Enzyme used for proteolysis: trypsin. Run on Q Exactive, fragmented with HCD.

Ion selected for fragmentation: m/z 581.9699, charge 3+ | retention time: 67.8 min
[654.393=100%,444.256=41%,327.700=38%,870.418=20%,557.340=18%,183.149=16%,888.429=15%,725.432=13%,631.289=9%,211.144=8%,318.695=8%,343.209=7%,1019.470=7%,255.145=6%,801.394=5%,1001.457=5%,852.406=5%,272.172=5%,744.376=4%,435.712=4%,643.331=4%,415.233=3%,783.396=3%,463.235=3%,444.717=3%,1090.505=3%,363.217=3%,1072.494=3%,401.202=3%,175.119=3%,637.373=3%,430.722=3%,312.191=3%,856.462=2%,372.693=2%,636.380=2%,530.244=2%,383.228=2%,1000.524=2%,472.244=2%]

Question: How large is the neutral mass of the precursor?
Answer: The expression (m/z − 1.00728) × 3 evaluates to 1742.888 Da.

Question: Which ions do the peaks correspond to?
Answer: [(175.119, "y1"), (183.149, "internal PL-CO"), (211.144, "internal PL"), (255.145, "y2-NH3"), (272.172, "y2"), (312.191, "internal PLT"), (318.695, "y6-H2O 2+"), (327.700, "y6 2+"), (343.209, "y3"), (363.217, "y7 2+"), (383.228, "internal APLT"), (415.233, "internal GPFL"), (444.256, "y4"), (530.244, "internal PMGPF"), (557.340, "y5"), (631.289, "b6"), (636.380, "y6-H2O"), (643.331, "internal PMGPFL"), (654.393, "y6"), (725.432, "y7"), (744.376, "b7"), (801.394, "b8"), (870.418, "b9-H2O"), (888.429, "b9"), (1000.524, "y10"), (1001.457, "b10-H2O"), (1019.470, "b10"), (1072.494, "b11-H2O"), (1090.505, "b11")]

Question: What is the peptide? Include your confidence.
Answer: TPMGPFLGSMAPLTAPR
Estimated probability: 99%

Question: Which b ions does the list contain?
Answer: b6, b7, b8, b9, b10 and b11.

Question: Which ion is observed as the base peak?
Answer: It is y6 at m/z 654.393: the last 6 residues (PLTAPR), charge 1+.

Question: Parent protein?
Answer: acetyl-CoA C-acetyltransferase (PSYICH_LOCUS9328, A0A9P0CYT3), residues 32 to 48.